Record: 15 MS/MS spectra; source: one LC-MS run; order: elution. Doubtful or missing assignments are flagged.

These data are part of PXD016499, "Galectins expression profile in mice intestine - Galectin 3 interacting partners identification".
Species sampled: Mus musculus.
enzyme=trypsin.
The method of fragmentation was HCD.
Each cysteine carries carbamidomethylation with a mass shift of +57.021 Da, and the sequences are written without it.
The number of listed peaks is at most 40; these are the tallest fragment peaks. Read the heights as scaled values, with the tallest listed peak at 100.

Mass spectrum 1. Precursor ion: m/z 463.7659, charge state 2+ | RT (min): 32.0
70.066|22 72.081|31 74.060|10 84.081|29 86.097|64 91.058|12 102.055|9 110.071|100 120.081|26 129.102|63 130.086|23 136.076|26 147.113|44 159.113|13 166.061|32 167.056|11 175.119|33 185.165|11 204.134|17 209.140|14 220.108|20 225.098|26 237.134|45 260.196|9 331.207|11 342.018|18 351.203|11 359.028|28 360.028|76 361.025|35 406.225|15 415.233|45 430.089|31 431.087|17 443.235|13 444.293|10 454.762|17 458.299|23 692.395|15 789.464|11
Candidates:
  HSMILVAR | 0.90
Cleavages seen: 3 of 7
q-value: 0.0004
From protein: Eukaryotic elongation factor 2 kinase (Eef2k, O08796)
Position in protein: 610-617
Species: Mus musculus
Assignments:
* 72.08 = Imm-V
* 86.10 = Imm-L/I
* 110.07 = Imm-H
* 175.12 = y1
* 225.10 = b2
* 454.76 = prec-H2O 2+
* 789.46 = y7

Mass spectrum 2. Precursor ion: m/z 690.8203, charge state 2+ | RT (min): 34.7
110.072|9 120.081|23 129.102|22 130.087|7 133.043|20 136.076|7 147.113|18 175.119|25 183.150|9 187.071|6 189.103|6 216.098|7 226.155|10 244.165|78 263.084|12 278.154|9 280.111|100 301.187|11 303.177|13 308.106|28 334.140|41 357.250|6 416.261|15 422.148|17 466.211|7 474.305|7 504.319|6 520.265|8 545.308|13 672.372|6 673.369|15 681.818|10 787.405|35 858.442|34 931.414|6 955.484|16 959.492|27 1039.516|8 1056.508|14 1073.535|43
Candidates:
  CFNTANQELQR | 0.99
Cleavages seen: 9 of 10
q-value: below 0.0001
From protein: Unconventional myosin-Ia (Myo1a, O88329)
Position in protein: 812-822
Species: Mus musculus
Assignments:
* 120.08 = Imm-F
* 133.04 = a1
* 175.12 = y1
* 216.10 = internal NT
* 280.11 = a2
* 303.18 = y2
* 308.11 = b2
* 416.26 = y3
* 422.15 = b3
* 545.31 = y4
* 673.37 = y5
* 681.82 = prec-H2O 2+
* 787.41 = y6
* 858.44 = y7
* 959.49 = y8
* 1056.51 = y9-NH3
* 1073.54 = y9

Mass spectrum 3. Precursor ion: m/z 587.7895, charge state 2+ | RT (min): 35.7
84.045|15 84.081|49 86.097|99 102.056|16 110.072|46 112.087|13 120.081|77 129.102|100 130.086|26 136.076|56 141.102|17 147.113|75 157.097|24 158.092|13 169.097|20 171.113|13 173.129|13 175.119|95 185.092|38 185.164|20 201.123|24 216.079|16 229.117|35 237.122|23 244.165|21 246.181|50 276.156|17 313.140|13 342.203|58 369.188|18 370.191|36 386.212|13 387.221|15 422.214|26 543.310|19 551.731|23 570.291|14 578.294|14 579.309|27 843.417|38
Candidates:
  SPFPGSPEQTK | 0.90
Cleavages seen: 3 of 10
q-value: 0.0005
From protein: tRNA (guanine-N(7)-)-methyltransferase non-catalytic subunit WDR4 (Wdr4, Q9EP82)
Position in protein: 392-402
Species: Mus musculus
Assignments:
* 84.05 = Imm-E-H2O
* 84.08 = Imm-K-NH3
* 102.06 = Imm-E
* 120.08 = Imm-F
* 129.10 = y1-H2O
* 130.09 = y1-NH3
* 147.11 = y1
* 157.10 = a2
* 185.09 = b2
* 422.21 = y8 2+
* 843.42 = y8

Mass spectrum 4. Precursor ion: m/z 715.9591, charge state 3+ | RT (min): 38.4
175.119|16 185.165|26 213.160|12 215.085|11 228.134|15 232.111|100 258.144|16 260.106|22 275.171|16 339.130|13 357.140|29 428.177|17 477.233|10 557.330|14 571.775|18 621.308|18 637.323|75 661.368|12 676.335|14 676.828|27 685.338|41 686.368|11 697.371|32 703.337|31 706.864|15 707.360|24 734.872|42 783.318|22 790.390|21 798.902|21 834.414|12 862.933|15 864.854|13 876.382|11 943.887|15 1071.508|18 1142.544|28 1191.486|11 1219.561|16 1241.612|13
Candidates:
  CVSAYSGTEAEDHFDSDQK | 0.90
Cleavages seen: 7 of 18
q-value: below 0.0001
From protein: Hormone-sensitive lipase (Lipe, P54310)
Position in protein: 481-499
Species: Mus musculus
Assignments:
* 232.11 = a2
* 258.14 = y2-NH3
* 260.11 = b2
* 275.17 = y2
* 477.23 = y4
* 783.32 = y14 2+
* 864.85 = y15 2+
* 876.38 = y7
* 943.89 = y17 2+
* 1191.49 = y10

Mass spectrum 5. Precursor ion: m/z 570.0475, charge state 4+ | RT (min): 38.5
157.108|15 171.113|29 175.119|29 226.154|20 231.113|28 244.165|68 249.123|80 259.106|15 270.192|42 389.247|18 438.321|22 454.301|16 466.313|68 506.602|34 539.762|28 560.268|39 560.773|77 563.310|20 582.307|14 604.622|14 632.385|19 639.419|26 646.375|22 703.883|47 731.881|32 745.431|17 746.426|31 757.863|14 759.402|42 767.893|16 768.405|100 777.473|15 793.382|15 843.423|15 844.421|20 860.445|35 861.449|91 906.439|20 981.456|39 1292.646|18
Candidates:
  RLPVPEAGSHEEETELVKEK | 0.90
Cleavages seen: 5 of 19
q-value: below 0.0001
From protein: Torsin-1A-interacting protein 2 (Tor1aip2, Q8BYU6)
Position in protein: 212-231
Species: Mus musculus
Assignments:
* 175.12 = b3-H2O 2+
* 270.19 = b2
* 466.31 = b4
* 604.62 = y16 3+
* 745.43 = y6
* 746.43 = b7-NH3
* 757.86 = y13 2+
* 793.38 = y14 2+
* 906.44 = y16 2+

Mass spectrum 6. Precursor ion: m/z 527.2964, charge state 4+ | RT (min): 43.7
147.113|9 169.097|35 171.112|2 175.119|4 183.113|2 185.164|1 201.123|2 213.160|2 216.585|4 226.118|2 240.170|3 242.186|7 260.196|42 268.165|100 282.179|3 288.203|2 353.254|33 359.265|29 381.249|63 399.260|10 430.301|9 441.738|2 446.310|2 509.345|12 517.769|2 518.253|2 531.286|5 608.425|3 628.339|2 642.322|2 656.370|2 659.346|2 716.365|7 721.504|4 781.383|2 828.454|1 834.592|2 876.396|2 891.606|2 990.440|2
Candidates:
  KRPIILIGPQNCGQNELR | 0.90
Cleavages seen: 11 of 17
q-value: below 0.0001
From protein: Protein PALS1 (Pals1, Q9JLB2)
Position in protein: 479-496
Species: Mus musculus
Assignments:
* 175.12 = y1
* 288.20 = y2
* 446.31 = b8 2+
* 531.29 = y4
* 608.43 = b5
* 642.32 = y5-NH3
* 659.35 = y5
* 716.37 = y6
* 721.50 = b6
* 834.59 = b7
* 876.40 = y7
* 891.61 = b8
* 990.44 = y8

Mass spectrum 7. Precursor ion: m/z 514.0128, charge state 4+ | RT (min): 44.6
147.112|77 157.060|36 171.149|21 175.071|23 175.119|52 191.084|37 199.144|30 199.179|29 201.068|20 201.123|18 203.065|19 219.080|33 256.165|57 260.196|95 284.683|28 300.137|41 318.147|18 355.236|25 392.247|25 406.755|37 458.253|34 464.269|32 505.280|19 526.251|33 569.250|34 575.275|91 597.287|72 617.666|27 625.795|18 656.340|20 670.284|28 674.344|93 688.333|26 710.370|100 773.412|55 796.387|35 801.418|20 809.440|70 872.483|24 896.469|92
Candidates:
  SDTERQNQEHNILLDIK | 0.90
Cleavages seen: 4 of 16
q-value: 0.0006
From protein: Keratin, type I cytoskeletal 20 (Krt20, Q9D312)
Position in protein: 351-367
Species: Mus musculus
Assignments:
* 147.11 = y1
* 175.07 = a2
* 203.07 = b2
* 260.20 = y2
* 617.67 = y15 3+
* 670.28 = b11 2+
Another precursor seems to contribute: GVVVVGVEDR (2+, m/z 514.79): y1 175.12, b3 256.17, b4 355.24, y5 575.28, y6 674.34, y7 773.41, y8 872.48

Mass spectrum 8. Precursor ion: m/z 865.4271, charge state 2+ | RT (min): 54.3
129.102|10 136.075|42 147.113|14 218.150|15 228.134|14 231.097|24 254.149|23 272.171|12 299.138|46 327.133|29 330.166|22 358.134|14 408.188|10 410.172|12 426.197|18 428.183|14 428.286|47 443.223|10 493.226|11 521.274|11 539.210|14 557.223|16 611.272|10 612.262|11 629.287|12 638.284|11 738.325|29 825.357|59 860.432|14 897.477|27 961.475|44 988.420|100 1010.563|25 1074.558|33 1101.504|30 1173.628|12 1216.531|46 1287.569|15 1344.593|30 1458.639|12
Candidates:
  YYTEVITNNGM(ox)PLAK | 0.99
Cleavages seen: 9 of 14
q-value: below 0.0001
From protein: Lactase/phlorizin hydrolase (Lct, F8VPT3)
Position in protein: 1358-1372
Species: Mus musculus
Assignments:
* 129.10 = y1-H2O
* 136.08 = Imm-Y
* 147.11 = y1
* 218.15 = y2
* 299.14 = a2
* 327.13 = b2
* 330.17 = internal TEV
* 410.17 = b3-H2O
* 428.18 = b3
* 428.29 = y4
* 493.23 = internal YTEV
* 539.21 = b4-H2O
* 557.22 = b4
* 638.28 = b5-H2O
* 860.43 = y8
* 897.48 = y9-CH4SO
* 961.48 = y9
* 1010.56 = y10-CH4SO
* 1074.56 = y10
* 1173.63 = y11
Another precursor seems to contribute: ASLNGADIYSGCCTLK (2+, m/z 865.40): b5 443.22, y4 521.27, b7 629.29, y6 738.33, y7 825.36, y8 988.42, y9 1101.50, y10 1216.53, y11 1287.57, y12 1344.59, y13 1458.64

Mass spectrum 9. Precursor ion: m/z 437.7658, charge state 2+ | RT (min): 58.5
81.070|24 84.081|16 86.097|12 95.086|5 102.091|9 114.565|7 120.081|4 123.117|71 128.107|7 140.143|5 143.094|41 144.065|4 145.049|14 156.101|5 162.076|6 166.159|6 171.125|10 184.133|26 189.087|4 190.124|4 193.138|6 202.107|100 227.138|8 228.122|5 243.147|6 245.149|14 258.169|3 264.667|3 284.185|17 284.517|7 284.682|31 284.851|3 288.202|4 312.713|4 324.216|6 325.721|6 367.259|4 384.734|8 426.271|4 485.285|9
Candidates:
  DTALLTLK | 0.60
Assignments:
* 84.08 = Imm-K-NH3
* 86.10 = Imm-L/I
* 189.09 = a2

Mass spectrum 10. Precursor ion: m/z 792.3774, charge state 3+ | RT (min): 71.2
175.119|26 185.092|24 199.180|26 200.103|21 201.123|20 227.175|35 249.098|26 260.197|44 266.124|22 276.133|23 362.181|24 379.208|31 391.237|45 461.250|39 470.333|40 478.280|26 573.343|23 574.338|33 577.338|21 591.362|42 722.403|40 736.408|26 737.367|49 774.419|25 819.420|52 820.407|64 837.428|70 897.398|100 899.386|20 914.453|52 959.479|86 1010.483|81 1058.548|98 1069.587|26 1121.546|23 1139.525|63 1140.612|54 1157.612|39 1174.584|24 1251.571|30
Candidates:
  QHLVLMDPSSQELCCSVMLK | 0.99
Cleavages seen: 13 of 19
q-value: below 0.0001
From protein: Myosin XVB (Myo15b, I7HPW8)
Position in protein: 2953-2972
Species: Mus musculus
Assignments:
* 185.09 = internal PS
* 249.10 = b2-NH3
* 260.20 = y2
* 266.12 = b2
* 362.18 = b3-NH3
* 379.21 = b3
* 391.24 = y3
* 461.25 = b4-NH3
* 478.28 = b4
* 574.34 = b5-NH3
* 577.34 = y5
* 591.36 = b5
* 722.40 = b6
* 737.37 = y6
* 819.42 = b7-H2O
* 820.41 = b7-NH3
* 837.43 = b7
* 897.40 = y7
* 1010.48 = y8
* 1139.53 = y9

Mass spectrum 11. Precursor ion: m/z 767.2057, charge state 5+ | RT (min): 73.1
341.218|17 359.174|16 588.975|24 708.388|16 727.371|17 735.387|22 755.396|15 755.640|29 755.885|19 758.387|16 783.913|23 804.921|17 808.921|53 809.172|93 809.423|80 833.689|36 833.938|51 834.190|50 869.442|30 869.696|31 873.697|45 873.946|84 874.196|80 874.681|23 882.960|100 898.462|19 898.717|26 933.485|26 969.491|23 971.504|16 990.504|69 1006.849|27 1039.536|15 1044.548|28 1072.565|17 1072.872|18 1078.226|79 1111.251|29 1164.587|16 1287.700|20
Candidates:
  AAVVCVTLLDRLQGDQINTPHDVLVEYQQRPQR | 0.90
Cleavages seen: 9 of 32
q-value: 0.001
From protein: Uridine phosphorylase 1 (Upp1, P52624)
Position in protein: 266-298
Species: Mus musculus
Assignments:
* 341.22 = b4
* 359.17 = internal VVC
* 588.98 = y14 3+
* 708.39 = y11 2+
* 873.95 = y14-H2O 2+
* 882.96 = y14 2+
* 933.49 = y15 2+
* 990.50 = y16 2+
* 1006.85 = y25 3+
* 1044.55 = y26 3+
* 1078.23 = y27 3+
* 1111.25 = y28 3+
* 1164.59 = y29 3+

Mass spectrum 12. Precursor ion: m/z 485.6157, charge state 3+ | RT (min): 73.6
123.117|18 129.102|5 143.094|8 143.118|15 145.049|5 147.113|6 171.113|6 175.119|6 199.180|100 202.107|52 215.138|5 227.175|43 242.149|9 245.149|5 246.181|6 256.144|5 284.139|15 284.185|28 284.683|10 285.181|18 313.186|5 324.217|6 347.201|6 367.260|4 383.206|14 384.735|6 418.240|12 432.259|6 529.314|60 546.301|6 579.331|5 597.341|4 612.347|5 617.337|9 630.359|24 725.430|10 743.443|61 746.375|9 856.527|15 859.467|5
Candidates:
  GIALQLLEAQAATR | 0.90
Cleavages seen: 9 of 13
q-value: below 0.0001
From protein: Epiplakin (Eppk1, Q8R0W0)
Position in protein: 320-333
Species: Mus musculus
Assignments:
* 143.12 = a2
* 171.11 = b2
* 175.12 = y1
* 242.15 = b3
* 347.20 = y3
* 418.24 = y4
* 546.30 = y5
* 617.34 = y6
* 746.38 = y7
* 859.47 = y8
Another precursor seems to contribute: LLLTPWVK (2+, m/z 485.31): y1 147.11, b2 227.18, y2 246.18, y3 432.26, y4 529.31, y5 630.36, y6 743.44, y7 856.53

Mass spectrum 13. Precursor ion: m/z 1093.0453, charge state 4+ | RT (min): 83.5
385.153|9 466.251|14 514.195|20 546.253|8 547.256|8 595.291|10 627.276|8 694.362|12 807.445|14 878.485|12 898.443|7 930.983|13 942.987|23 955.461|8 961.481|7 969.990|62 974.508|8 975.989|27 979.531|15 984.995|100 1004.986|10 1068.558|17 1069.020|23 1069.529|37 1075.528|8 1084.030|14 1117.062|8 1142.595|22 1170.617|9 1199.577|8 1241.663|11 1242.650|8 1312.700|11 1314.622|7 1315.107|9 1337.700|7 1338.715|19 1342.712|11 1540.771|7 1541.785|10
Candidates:
  RALQAYHLDPQCWGVNVQPYSGSPANFAVYTALVEPHGR | 0.90
Cleavages seen: 15 of 38
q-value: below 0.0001
From protein: Serine hydroxymethyltransferase, cytosolic (Shmt1, P50431)
Position in protein: 93-131
Species: Mus musculus
Assignments:
* 466.25 = y4
* 595.29 = y5
* 694.36 = y6
* 807.45 = y7
* 878.49 = y8
* 898.44 = b15 2+
* 955.46 = b16 2+
* 979.53 = y9
* 1004.99 = b17 2+
* 1068.56 = b9
* 1069.02 = b18 2+
* 1069.53 = b18 2+ isotope
* 1117.06 = y21 2+
* 1142.60 = y10
* 1241.66 = y11
* 1312.70 = y12
* 1314.62 = b23 2+

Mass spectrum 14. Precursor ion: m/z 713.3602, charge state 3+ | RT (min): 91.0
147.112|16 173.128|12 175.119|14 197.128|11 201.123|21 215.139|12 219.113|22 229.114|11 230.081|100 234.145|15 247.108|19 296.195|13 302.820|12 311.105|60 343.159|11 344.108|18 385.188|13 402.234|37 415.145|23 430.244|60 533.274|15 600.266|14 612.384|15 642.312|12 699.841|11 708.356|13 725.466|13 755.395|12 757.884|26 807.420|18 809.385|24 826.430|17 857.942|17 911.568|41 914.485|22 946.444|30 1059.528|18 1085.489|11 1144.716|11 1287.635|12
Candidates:
  YM(ox)LTVVQDILHFEMPASK | 0.99
Cleavages seen: 13 of 17
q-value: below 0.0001
From protein: Microsomal triglyceride transfer protein large subunit (Mttp, O08601)
Position in protein: 573-590
Species: Mus musculus
Assignments:
* 147.11 = y1
* 234.15 = y2
* 247.11 = b2-CH4SO
* 311.11 = b2
* 343.16 = internal VQD
* 402.23 = y4
* 533.27 = y5
* 699.84 = y12-NH3 2+
* 708.36 = y12 2+
* 757.88 = y13 2+
* 807.42 = y14 2+
* 809.39 = y7
* 857.94 = y15 2+
* 914.49 = y16 2+
* 946.44 = y8
* 1059.53 = y9
* 1287.64 = y11

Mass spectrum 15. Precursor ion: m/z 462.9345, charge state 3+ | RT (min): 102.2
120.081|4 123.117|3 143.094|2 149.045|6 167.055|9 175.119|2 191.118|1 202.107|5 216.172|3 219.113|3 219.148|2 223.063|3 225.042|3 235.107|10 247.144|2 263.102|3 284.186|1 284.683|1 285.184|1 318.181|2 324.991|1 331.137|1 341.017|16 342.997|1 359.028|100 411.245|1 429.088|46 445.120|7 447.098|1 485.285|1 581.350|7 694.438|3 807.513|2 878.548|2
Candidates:
  DFVFALLGLVHR | 0.90
Cleavages seen: 7 of 11
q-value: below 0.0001
From protein: Transmembrane protein 102 (Tmem102, Q3UPR7)
Position in protein: 65-76
Species: Mus musculus
Assignments:
* 120.08 = Imm-F
* 175.12 = y1
* 235.11 = a2
* 263.10 = b2
* 411.25 = y3
* 581.35 = y5
* 694.44 = y6
* 807.51 = y7
* 878.55 = y8